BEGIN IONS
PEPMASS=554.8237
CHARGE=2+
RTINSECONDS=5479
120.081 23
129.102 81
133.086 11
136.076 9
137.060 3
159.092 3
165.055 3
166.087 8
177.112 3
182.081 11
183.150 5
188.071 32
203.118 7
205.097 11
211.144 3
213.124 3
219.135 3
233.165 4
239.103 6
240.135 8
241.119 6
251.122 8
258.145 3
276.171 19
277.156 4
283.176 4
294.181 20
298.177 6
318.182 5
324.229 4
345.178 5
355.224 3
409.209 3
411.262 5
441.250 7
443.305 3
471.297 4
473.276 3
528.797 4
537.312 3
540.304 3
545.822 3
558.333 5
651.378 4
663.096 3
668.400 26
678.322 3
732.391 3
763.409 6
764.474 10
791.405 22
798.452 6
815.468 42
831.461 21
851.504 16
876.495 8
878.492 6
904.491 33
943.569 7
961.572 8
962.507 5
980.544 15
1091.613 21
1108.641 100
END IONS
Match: KESPLLFKF
Reliability: very high
Precursor mass error: +0.0 ppm
Explained intensity: 47%
Species: Homo sapiens
Neutral mass: 1107.633 Da
Fragment annotation: 1108.641 is prec; 815.468 is b_7; 668.400 is b_6; 120.081 is imm(F); 294.181 is y_2; 276.171 is y_2-H2O; 851.504 is y_7; 980.544 is y_8; 764.474 is y_6; 240.135 is b_2-H2O; 166.087 is y_1; 943.569 is b_8; 441.250 is y_3; 298.177 is internal-SPL; 241.119 is b_2-NH3; 411.262 is internal-SPLL; 345.178 is b_3; 651.378 is b_6-NH3; 324.229 is internal-PLL; 471.297 is internal-PLLF; 277.156 is y_2-NH3; 258.145 is b_2; 545.822 is prec-H2O^2

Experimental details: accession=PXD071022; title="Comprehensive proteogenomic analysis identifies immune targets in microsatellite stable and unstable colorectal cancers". The sample was sourced from Homo sapiens. Digestion enzyme: none used. Acquired on Orbitrap Ascend.